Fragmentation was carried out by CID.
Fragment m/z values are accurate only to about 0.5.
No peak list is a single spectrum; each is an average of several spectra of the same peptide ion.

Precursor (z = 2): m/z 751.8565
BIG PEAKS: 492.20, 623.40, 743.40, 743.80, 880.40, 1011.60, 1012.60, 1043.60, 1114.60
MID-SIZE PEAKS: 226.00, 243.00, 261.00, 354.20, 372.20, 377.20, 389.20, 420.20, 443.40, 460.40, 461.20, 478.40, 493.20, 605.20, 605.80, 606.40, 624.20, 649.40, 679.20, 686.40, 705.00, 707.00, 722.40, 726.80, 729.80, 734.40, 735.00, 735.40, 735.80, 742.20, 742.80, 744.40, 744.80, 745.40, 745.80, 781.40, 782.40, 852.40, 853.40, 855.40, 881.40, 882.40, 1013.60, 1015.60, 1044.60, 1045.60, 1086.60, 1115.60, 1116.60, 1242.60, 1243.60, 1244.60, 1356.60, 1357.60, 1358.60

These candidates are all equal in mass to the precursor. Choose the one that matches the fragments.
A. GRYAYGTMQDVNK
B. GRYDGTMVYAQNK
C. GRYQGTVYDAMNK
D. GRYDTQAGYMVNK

It is B, GRYDGTMVYAQNK.

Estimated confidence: 0.99
Fragment ions: 492.20 = b4, 880.40 = b8, 1011.60 = y9, 623.40 = y5, 743.80 = prec-NH3++, 1043.60 = b9, 1114.60 = b10, 1012.60 = y9 M+1, 1242.60 = b11, 881.40 = b8 M+1, 1044.60 = b9 M+1, 742.80 = prec-H2O++, 493.20 = b4 M+1, 1243.60 = b11 M+1, 460.40 = y4, 781.40 = b7, 1115.60 = b10 M+1, 722.40 = y6, 606.40 = y5-NH3, 1356.60 = b12, 372.20 = y3-NH3, 389.20 = y3, 261.00 = y2, 377.20 = b3